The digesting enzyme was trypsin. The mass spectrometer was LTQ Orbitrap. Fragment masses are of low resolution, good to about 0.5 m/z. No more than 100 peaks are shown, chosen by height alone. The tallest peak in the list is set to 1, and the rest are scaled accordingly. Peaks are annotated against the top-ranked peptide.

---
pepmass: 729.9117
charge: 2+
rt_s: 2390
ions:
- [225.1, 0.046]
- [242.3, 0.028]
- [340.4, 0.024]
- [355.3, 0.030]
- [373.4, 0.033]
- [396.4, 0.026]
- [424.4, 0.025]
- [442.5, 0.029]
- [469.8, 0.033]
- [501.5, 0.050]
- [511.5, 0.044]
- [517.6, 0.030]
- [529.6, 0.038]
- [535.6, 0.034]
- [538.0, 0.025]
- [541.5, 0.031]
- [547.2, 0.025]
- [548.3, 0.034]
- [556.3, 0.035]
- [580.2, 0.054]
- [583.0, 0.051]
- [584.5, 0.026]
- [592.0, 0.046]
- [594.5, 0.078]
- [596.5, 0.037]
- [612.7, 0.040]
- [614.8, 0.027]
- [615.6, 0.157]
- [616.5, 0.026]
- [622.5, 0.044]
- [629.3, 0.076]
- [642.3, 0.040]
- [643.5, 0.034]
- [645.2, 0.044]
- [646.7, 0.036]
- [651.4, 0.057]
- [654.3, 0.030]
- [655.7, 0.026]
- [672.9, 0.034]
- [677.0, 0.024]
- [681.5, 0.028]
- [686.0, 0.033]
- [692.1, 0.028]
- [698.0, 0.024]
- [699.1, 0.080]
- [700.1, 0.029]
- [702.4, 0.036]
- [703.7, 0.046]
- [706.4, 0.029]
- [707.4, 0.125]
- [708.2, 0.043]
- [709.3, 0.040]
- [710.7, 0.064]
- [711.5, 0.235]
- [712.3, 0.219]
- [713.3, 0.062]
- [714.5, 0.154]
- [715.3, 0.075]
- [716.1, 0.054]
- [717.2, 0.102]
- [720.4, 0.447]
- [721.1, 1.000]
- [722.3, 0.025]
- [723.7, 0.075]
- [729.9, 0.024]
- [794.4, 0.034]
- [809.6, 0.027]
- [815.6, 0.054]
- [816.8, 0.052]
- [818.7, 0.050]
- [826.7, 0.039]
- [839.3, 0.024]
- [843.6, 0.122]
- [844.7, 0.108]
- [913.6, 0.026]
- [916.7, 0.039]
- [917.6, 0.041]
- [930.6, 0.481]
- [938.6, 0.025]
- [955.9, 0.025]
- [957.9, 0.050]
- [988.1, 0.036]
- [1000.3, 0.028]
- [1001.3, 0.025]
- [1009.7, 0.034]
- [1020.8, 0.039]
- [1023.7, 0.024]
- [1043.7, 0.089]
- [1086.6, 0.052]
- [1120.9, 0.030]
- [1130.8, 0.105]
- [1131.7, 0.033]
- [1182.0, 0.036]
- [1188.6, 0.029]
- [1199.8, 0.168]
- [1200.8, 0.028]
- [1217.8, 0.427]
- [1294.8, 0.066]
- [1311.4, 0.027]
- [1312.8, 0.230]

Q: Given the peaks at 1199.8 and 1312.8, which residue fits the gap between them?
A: The difference is 113.0, which corresponds to leucine or isoleucine (L/I), residue mass 113.1.

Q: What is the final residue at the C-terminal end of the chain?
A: Lysine, i.e. K.

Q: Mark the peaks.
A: {"373.4": "y3 +IIK", "615.6": "y5 +NQ", "714.5": "y6 +V", "843.6": "y7 +E", "930.6": "y8 +S", "1043.7": "y9 +L", "1130.8": "y10 +S", "1217.8": "y11 +S", "1086.6": "b10", "1199.8": "b11 +I", "1312.8": "b12 +I", "913.6": "y8-17", "225.1": "b2-17", "1294.8": "b12-18", "721.1": "p-18^2+", "715.3": "y6 13C", "1131.7": "y10 13C"}

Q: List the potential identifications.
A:
#1 LQSSLSEVNQIIK - 99%